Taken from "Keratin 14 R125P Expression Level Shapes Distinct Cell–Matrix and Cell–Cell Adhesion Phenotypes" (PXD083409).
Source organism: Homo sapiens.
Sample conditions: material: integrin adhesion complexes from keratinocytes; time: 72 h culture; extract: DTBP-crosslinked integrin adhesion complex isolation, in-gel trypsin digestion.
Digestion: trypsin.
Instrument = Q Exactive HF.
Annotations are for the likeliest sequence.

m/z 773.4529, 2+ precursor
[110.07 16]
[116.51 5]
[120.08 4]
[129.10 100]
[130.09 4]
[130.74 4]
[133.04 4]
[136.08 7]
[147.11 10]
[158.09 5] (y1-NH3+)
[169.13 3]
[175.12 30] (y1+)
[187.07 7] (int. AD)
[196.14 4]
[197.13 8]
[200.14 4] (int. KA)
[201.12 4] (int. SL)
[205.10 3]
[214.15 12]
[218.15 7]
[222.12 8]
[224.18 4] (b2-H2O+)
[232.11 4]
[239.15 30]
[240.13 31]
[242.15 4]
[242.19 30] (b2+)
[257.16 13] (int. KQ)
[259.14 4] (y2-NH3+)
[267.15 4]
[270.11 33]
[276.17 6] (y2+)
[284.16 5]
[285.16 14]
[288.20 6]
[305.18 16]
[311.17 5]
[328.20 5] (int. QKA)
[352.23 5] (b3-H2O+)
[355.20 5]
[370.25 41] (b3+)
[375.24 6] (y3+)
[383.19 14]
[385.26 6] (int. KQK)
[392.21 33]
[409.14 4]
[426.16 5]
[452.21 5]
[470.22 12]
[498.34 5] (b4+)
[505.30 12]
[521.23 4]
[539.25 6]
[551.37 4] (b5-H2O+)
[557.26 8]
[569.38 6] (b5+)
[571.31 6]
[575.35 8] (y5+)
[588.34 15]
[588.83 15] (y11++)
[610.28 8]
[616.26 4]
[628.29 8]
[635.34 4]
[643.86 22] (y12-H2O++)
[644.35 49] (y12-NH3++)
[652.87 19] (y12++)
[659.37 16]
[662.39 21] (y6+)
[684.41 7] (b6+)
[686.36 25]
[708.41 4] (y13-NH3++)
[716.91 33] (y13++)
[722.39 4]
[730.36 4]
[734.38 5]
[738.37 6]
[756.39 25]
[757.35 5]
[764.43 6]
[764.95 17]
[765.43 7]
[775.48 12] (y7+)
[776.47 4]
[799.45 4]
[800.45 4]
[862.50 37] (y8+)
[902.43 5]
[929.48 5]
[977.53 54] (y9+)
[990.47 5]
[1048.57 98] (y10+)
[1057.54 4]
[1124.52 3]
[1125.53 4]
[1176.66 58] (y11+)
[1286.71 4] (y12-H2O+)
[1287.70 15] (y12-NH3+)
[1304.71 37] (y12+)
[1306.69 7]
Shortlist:
* IKQKADSLSSLVTR (confidence 99%)
Formula: C66H120N20O22 | Calculated mass: 1544.8886 Da | Measured neutral mass: 1544.891 Da | Order not shown by the fragments: S10-L11